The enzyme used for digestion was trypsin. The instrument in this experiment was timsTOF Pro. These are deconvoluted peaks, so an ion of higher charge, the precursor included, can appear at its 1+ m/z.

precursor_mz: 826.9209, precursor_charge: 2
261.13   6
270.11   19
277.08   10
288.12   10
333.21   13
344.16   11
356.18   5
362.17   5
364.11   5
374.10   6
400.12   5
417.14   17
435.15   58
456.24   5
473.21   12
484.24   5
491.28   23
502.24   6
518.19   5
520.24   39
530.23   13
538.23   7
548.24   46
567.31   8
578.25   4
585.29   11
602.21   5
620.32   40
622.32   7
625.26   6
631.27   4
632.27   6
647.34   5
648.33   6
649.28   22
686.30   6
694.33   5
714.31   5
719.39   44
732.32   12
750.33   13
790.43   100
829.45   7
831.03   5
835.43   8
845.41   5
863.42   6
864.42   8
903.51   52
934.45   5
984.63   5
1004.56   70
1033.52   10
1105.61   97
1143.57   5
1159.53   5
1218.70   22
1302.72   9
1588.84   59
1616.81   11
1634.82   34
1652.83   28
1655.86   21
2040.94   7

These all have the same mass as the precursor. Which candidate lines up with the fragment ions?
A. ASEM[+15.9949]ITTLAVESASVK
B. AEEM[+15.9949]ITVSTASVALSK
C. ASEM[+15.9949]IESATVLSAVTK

Option A, ASEM[+15.9949]ITTLAVESASVK. b and y ions matched: 17 for A, 0 for B and 5 for C.

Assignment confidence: secure
Marked peaks: 333.21: y3; 491.28: y5; 620.32: y6; 719.39: y7; 790.43: y8; 903.51: y9; 1004.56: y10; 1105.61: y11; 1218.70: y12; 288.12: b3; 435.15: b4; 548.24: b5; 649.28: b6; 750.33: b7; 863.42: b8; 934.45: b9; 1033.52: b10; 270.11: b3-H2O; 417.14: b4-H2O; 484.24: b5-CH4SO; 530.23: b5-H2O; 585.29: b6-CH4SO; 631.27: b6-H2O; 732.32: b7-H2O; 845.41: b8-H2O; 520.24: a5; 1652.83: precursor; 261.13: internal-M[+15.9949]I; 277.08: internal-EM[+15.9949]; 344.16: internal-M[+15.9949]IT-H2O; 362.17: internal-M[+15.9949]IT; 364.11: internal-SEM[+15.9949]